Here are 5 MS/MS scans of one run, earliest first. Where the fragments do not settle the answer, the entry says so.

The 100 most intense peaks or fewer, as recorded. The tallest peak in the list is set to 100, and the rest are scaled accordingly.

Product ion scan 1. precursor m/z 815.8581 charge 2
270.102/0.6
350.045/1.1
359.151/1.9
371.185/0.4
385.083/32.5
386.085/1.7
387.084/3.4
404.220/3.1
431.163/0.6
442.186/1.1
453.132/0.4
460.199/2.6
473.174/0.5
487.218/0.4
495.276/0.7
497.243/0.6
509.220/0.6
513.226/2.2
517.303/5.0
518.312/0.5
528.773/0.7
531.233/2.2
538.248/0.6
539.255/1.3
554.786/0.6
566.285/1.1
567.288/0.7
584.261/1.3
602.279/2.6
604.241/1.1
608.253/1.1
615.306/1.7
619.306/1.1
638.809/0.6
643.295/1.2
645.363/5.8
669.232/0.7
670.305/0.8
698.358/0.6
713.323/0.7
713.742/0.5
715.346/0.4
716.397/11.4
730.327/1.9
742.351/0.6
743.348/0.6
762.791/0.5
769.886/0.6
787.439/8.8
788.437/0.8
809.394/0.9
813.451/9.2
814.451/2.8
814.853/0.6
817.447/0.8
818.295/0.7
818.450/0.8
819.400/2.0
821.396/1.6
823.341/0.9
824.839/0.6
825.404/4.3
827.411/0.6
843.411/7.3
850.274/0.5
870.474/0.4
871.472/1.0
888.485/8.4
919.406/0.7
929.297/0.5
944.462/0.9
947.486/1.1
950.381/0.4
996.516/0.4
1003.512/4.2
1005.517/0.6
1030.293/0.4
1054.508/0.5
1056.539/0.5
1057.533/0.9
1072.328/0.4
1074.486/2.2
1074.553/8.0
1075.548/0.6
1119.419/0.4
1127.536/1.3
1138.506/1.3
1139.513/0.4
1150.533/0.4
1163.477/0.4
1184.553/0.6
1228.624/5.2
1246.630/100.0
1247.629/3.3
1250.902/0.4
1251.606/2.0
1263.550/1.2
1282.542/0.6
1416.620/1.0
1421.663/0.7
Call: no peptide assigned

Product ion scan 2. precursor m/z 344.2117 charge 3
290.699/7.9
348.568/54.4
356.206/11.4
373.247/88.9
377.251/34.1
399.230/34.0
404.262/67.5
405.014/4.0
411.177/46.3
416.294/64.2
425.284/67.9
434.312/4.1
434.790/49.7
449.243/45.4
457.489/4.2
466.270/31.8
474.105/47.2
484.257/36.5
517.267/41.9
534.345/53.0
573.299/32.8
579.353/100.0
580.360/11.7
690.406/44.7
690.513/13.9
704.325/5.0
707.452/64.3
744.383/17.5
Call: no confident match

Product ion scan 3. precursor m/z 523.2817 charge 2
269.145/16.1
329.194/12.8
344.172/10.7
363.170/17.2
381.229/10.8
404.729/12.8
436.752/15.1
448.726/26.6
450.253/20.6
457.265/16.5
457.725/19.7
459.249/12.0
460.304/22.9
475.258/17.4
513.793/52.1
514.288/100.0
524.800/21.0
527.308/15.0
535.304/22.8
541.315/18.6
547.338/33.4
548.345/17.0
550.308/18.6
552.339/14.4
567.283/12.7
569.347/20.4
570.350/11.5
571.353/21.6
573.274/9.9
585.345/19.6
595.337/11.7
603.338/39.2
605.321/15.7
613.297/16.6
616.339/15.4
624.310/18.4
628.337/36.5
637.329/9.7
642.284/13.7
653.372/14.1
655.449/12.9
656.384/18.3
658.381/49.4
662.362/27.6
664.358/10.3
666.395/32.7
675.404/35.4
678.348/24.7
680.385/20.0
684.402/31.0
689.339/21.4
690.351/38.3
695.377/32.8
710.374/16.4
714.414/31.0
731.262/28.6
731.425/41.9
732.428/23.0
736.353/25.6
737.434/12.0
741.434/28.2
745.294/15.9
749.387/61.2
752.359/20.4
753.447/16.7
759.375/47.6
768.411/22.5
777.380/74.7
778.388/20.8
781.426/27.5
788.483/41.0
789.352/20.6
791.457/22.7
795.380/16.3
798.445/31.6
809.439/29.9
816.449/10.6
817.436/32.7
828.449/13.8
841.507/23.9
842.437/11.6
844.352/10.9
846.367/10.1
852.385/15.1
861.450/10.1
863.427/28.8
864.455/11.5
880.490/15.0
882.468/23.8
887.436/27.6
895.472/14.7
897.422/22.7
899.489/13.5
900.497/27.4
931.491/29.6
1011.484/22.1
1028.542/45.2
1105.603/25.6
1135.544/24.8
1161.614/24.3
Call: not identified

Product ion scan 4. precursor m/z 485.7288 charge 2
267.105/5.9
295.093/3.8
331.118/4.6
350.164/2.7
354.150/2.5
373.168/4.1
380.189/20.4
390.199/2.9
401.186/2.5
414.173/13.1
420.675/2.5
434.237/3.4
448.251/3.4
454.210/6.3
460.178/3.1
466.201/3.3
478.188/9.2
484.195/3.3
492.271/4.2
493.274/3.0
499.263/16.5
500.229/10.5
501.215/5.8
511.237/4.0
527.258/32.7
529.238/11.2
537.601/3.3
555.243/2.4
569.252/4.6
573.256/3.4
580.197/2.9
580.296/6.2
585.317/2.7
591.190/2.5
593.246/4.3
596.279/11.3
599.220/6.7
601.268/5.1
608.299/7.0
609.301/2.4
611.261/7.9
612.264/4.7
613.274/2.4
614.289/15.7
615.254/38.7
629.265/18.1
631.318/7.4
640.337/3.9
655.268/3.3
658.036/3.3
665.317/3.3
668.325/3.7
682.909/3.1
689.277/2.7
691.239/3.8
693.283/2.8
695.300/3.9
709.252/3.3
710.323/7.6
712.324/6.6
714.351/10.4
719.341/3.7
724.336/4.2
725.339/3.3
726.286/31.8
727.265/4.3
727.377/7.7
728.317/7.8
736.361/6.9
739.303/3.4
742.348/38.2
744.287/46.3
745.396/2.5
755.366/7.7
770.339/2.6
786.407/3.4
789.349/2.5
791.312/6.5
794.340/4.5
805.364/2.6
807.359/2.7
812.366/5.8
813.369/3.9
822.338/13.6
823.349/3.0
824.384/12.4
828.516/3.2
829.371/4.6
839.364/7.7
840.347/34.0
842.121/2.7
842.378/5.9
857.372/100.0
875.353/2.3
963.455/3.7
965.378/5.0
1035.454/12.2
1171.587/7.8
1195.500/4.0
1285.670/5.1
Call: LLDEHGACL
How sure: 0.99
Intensity explained: 31% | Bond coverage: 8 of 8 | Residues the ladder does not order: none
Explained peaks: {"500.229": "y5", "580.296": "a5", "608.299": "b5", "609.301": "b5+i", "611.261": "y6-H2O", "612.264": "y6-H2O+i", "613.274": "y6-H2O+2i", "629.265": "y6", "665.317": "b6", "726.286": "y7-H2O", "736.361": "b7", "744.287": "y7", "839.364": "b8", "857.372": "y8"}

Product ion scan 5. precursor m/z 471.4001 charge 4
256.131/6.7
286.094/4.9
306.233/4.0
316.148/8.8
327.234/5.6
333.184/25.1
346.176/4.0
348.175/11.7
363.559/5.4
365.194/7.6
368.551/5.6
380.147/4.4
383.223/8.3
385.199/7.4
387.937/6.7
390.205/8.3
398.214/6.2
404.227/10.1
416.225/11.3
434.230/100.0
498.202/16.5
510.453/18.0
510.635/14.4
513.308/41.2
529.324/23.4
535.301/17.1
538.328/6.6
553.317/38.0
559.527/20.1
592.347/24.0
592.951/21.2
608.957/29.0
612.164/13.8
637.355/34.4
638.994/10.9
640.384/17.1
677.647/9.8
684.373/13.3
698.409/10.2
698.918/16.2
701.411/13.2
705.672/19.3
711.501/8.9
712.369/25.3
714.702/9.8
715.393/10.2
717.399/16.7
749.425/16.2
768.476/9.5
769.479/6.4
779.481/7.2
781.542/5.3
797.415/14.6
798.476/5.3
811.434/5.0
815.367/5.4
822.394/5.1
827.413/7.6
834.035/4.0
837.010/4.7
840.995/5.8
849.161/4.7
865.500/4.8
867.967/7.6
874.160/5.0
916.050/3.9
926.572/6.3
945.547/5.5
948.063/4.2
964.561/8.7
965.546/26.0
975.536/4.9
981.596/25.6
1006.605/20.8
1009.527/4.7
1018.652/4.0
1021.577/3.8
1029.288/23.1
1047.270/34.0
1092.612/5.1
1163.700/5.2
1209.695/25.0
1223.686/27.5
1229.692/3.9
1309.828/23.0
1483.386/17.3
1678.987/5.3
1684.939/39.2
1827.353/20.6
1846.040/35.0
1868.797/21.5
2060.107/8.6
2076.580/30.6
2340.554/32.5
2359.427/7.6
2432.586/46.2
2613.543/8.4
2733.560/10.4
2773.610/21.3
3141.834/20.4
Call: no confident match

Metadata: Sample: Homo sapiens. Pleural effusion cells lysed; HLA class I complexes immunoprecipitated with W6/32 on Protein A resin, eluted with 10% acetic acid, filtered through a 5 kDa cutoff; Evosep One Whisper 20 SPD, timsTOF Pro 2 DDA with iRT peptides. Measurement was carried out with no protease digestion. These spectra were measured on Bruker Daltonics timsTOF series.